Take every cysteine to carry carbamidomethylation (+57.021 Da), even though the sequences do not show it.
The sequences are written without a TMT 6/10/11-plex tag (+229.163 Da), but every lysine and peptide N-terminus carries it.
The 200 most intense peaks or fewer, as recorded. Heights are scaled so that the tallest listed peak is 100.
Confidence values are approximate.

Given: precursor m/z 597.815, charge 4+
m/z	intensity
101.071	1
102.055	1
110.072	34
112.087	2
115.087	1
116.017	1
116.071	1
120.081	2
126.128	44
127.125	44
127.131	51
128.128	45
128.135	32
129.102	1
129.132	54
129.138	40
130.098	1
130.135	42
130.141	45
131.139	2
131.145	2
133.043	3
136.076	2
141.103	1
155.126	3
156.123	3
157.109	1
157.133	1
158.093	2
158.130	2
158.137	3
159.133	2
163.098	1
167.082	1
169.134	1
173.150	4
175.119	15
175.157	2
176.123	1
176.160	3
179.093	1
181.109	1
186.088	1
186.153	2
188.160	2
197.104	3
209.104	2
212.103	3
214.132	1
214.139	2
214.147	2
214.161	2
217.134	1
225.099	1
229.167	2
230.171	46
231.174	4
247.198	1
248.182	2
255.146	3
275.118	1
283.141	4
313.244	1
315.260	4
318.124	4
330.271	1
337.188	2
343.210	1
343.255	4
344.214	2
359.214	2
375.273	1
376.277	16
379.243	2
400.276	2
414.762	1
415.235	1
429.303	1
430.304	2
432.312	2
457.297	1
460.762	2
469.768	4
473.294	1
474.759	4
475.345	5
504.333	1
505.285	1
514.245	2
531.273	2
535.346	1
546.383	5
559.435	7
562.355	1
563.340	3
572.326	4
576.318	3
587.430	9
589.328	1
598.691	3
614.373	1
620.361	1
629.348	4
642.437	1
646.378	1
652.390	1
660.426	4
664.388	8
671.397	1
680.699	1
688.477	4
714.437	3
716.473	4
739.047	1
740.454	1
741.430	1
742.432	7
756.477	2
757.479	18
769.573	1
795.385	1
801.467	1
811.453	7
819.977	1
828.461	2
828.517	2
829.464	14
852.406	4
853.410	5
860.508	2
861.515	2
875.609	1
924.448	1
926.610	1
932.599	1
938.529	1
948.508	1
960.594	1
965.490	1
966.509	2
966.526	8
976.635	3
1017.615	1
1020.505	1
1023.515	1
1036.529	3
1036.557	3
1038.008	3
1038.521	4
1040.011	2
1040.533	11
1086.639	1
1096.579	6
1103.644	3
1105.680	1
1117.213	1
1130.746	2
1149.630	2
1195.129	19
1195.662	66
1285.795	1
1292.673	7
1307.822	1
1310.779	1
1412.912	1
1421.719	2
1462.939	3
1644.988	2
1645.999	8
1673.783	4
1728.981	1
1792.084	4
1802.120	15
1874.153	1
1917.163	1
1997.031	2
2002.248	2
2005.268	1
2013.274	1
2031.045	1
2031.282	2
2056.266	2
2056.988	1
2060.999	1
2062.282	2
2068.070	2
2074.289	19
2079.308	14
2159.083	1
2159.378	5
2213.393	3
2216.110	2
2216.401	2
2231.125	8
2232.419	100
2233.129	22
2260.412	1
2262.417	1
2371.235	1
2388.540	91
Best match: EKPFGCDECGKAFR [strong, 90%]
Modified residues: only the fixed ones
Molecular formula: C96[13C]12H169N24[15N]3O29S2
Calculated monoisotopic mass: 2387.2335 Da
Backbone bonds with an ion: 8 of 13
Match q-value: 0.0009
Protein match: Zinc finger protein 62 homolog (ZFP62, Q8NB50)
Species: Homo sapiens
Measured neutral mass: 2387.231 Da
Order taken from the database: P3-F4, C9-F13
What each peak is:
- reporter, 129.13
- reporter, 127.13
- intact tag, 230.17
- reporter, 130.14
- reporter, 128.13
- reporter, 127.13
- reporter, 126.13
- reporter, 130.14
- reporter, 129.14
- reporter, 128.14
- y1, 175.12
- b7, 1292.67
- y7, 1096.58
- a2, 688.48
- b2, 716.47
- intact tag iso1, 231.17
- Imm-C(cam), 133.04
- b1, 359.21
- Imm-R-NH3, 112.09
- y1-NH3, 158.09
- Imm-F, 120.08
- reporter, 131.14
- reporter, 131.15
- b8, 1421.72
- b4, 960.59
- b5, 1017.62
- a4, 932.60
- y1 iso1, 176.12
- Imm-E, 102.06
- b6²⁺, 589.33
- y1-H2O, 157.11

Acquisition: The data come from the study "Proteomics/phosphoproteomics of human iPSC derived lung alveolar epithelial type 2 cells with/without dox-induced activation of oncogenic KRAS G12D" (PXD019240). The origin of the sample is Homo sapiens. Recorded for this sample: strain: iPSC line with NKX2-1 GFP and SFTPC tdTomato reporters; material: iPSC-derived alveolar epithelial type 2 cells; genotype: doxycycline-inducible KRAS G12D in AAVS1; extract: whole proteome; tmt mix: doxycycline vs vehicle. Protease: trypsin. Mass spectrometer used: Q Exactive HF-X. The peak lists were processed by MaxQuant, which moves fragments of known charge to their 1+ m/z.